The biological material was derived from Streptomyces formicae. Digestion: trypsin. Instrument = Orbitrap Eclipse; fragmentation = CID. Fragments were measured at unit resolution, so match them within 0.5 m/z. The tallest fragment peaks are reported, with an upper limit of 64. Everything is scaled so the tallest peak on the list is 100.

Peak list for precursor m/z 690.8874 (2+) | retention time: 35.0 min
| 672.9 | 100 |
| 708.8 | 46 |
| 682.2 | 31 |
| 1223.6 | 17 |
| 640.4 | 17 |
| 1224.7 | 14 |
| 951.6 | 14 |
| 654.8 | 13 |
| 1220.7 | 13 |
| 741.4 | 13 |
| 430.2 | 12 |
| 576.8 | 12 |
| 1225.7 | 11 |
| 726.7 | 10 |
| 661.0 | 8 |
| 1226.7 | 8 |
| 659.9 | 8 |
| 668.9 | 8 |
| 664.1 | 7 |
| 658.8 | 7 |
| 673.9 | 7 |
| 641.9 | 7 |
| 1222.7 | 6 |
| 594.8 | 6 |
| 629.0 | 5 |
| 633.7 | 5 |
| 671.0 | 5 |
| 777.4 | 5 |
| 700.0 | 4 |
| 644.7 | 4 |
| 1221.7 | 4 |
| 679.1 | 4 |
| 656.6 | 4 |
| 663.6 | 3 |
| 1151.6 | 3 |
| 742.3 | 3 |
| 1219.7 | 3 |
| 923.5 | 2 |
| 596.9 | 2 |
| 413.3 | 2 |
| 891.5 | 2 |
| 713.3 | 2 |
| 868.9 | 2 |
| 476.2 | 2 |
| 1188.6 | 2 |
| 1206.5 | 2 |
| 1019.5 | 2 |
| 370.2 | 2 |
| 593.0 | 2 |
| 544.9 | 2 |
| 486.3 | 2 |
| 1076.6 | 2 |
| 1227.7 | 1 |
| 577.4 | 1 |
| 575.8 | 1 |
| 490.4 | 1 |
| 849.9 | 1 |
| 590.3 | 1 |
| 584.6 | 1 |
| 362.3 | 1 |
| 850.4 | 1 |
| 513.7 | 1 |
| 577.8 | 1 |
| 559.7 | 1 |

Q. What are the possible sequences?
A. (+304.21)-GQNHPLPGTR (confident)

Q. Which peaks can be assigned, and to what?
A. 413.3 is y4-NH3+, 430.2 is y4+, 640.4 is y6+, 682.2 is precursor-H2O++, 713.3 is a4+, 741.4 is b4+, 742.3 is b4+ 13C, 777.4 is y7+, 891.5 is y8+, 923.5 is a6+, 951.6 is b6+

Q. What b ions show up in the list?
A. b4 and b6.

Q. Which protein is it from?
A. Putative export associated protein (KY5_1895c, A0A291Q601), residues 8 to 17.

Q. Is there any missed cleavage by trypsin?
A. Count: 0.